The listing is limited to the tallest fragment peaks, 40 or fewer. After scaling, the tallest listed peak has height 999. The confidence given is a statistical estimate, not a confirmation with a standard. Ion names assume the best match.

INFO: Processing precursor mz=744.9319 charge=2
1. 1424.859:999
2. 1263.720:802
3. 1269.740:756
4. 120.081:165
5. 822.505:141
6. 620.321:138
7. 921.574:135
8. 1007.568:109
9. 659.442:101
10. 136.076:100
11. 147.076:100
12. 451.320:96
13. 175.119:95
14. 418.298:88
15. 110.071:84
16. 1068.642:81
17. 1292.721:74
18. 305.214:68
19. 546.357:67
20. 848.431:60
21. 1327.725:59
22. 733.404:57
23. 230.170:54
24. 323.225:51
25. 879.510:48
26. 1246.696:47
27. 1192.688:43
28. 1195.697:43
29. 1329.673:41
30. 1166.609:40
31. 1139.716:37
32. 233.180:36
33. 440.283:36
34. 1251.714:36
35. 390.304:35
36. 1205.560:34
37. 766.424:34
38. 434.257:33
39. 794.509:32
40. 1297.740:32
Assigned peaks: 120.081: imm(F), 822.505: b4, 921.574: b5, 1007.568: y8-CH4SO, 659.442: b3, 136.076: imm(Y), 175.119: y1, 418.298: b1, 1068.642: b6, 305.214: intact tag, 546.357: b2, 879.510: y7-CH4SO, 390.304: a1, 766.424: y6-CH4SO, 794.509: a4
Best match: (+304.21)-LQLYVFVM(+15.99)R
Probability: 99%
Mods: a TMTpro tag on the N-terminus and oxidation on M8
Formula: C64[13C]7H114N14[15N]2O16S
Theoretical neutral mass: 1487.8495 Da
Share of listed intensity explained: 26%
Observed mass: 1487.849 Da
Stretches of unproven order: V7-M8

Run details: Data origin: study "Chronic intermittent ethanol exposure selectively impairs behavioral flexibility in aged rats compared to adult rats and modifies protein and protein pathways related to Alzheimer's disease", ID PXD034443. Sample species: Rattus norvegicus. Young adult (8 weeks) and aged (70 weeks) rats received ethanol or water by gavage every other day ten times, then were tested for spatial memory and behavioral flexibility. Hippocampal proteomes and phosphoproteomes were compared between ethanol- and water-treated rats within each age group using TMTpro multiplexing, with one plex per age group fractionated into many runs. Sample conditions: material: hippocampus; time: young adult (8 weeks old at start); tmt mix: ethanol gavage and water gavage rats; fraction: 24. Proteins were digested with trypsin. The data come from Q Exactive HF.